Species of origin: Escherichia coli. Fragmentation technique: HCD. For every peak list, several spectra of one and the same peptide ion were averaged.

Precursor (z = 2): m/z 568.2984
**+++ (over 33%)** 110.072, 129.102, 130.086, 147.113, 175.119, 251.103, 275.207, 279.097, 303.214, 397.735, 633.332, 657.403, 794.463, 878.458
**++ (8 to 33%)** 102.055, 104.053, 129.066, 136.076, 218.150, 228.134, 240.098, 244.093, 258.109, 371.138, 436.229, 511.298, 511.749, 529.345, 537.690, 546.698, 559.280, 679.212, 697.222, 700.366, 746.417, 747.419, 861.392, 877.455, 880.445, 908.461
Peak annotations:
y1+: 147.113
y2+: 275.207
y5+: 700.366
y7+: 908.461
b2+: 228.134
b4+: 436.229
b7+: 861.392
y1-H2O+: 129.102
y1-NH3+: 130.086
imm. H: 110.072
imm. Y: 136.076
Possible sequences:
- INAHYFDKK 99%
Formula: C53H78N14O14; Calculated mass: 1134.5822 Da; Intensity explained: 32%; Species: Escherichia coli; Residues the ladder does not order: I1-N2, A3-H4, Y5-D7